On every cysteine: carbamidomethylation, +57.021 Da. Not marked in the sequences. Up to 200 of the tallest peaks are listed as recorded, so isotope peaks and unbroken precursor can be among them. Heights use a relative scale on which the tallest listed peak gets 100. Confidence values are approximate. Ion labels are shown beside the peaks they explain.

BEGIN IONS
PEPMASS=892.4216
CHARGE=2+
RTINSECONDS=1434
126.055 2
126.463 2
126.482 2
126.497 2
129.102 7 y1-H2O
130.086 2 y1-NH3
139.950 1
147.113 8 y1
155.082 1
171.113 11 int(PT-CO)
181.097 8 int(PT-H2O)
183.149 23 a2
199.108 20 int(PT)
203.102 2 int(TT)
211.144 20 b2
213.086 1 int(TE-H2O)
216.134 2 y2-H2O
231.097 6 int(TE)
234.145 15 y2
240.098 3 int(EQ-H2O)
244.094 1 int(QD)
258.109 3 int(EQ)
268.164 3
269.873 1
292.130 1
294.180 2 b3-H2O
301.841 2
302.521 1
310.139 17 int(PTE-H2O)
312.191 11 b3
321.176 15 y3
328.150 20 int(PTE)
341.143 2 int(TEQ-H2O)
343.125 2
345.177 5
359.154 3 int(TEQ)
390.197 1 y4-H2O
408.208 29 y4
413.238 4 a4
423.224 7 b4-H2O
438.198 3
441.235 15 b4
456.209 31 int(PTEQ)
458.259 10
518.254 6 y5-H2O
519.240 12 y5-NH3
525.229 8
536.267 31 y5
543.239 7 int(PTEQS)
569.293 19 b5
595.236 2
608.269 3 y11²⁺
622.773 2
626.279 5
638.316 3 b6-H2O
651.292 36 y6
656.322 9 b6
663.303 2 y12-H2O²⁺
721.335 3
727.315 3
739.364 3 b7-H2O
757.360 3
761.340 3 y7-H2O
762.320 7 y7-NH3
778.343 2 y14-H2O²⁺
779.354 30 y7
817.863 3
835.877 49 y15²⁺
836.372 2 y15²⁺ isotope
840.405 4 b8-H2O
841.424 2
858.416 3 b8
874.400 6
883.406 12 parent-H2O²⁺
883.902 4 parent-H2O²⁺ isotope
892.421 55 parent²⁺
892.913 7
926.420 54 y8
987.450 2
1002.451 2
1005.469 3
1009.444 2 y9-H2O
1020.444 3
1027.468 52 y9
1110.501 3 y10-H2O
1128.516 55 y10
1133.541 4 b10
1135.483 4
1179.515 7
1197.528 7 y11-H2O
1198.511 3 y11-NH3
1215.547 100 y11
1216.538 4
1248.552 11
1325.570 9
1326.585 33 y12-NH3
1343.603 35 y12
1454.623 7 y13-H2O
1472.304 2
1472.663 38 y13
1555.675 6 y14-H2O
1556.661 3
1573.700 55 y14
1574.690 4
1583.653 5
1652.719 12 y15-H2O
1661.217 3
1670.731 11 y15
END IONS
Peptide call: IPTEQSTTFQDQSSSK (secure)
Formula: C74H118N20O31 | Precursor error: +0.8 ppm | Backbone bonds with an ion: 15 of 15 | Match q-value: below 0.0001 | Cleavage: one end was not made by the enzyme

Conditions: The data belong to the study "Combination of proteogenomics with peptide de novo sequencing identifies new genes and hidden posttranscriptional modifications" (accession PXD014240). Sampled organism(s): Sordaria macrospora. The sample: strain: R19027 (wild type); genotype: wild type; genome: PRJNA391581; material: mycelium; time: 7 days; medium: BMM liquid medium; method: trypsin digestion, pH 8. The sample was digested using trypsin.